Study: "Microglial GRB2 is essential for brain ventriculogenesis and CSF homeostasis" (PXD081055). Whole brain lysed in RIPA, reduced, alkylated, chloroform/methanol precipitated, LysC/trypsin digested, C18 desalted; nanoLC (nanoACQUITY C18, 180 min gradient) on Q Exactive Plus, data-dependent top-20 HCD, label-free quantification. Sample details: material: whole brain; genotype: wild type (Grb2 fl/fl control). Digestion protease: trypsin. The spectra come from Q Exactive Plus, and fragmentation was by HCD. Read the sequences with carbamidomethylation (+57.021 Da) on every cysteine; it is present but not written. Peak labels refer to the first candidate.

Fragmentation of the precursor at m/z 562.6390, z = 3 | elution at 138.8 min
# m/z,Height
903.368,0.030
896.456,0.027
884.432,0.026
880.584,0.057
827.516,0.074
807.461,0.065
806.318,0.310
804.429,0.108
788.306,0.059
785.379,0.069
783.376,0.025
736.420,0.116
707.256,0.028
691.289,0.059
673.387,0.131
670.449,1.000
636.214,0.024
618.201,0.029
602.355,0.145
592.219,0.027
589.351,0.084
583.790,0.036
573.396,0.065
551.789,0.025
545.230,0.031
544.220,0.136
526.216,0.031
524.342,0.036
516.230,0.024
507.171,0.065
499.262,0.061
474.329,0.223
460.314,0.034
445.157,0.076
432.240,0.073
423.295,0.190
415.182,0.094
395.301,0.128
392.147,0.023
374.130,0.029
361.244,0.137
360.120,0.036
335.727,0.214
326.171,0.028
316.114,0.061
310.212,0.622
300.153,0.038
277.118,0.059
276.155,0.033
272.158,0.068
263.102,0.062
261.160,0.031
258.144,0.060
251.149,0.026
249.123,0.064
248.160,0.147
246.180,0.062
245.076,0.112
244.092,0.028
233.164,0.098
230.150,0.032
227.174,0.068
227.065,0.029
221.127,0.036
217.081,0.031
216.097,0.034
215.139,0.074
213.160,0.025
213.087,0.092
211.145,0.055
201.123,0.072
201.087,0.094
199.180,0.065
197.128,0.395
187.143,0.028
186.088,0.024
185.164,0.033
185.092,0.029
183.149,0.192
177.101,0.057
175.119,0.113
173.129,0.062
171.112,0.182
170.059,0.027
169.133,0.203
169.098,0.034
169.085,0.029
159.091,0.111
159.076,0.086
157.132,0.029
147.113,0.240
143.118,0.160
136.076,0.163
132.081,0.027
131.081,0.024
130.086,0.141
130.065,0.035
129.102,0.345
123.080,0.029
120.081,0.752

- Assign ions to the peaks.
  y1 +K at 147.113, y2 +T at 248.160, y3 +I at 361.244, y4 +L at 474.329, y5 +V at 573.396, y6 +P at 670.449, y6²⁺ at 335.727, y8 +PI at 880.584, b2 +VA at 171.112, b3 +E at 300.153, b4 +D at 415.182, b5 +E at 544.220, b6 +F at 691.289, b7 +D at 806.318, b8 +P at 903.368, y1-H2O at 129.102, y1-NH3 at 130.086, y2-H2O at 230.150, b5-H2O at 526.216, b7-H2O at 788.306, a2 at 143.118, a3 at 272.158, a5 at 516.230, internal PV-CO at 169.133, internal PI-CO at 183.149, internal DP-CO at 185.092, internal VL-CO at 185.164, internal IT-CO at 187.143, internal PV at 197.128, internal LI-CO at 199.180, internal AE at 201.087, internal PI at 211.145, internal DP at 213.087, internal VL at 213.160, internal IT at 215.139, internal ED-CO at 217.081, internal ED-H2O at 227.065, internal LI at 227.174, internal ED at 245.076, internal EF-CO at 249.123, internal FD at 263.102, internal EF at 277.118, internal IPV at 310.212, internal AED at 316.114, internal DPI at 326.171, internal DEF at 392.147, internal IPVL at 423.295, internal AEDE at 445.157, internal DEFD at 507.171, internal PVLIT at 524.342, F immonium at 120.081

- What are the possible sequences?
  VAEDEFDPIPVLITK (confident, 99%)

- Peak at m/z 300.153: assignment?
  The peak at m/z 300.153 is the ion b3, which here means the first 3 residues (VAE), charge 1+.

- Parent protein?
  AP2-associated protein kinase 1 (Aak1, Q3UHJ0), residues 911 to 925.

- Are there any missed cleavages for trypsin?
  Zero.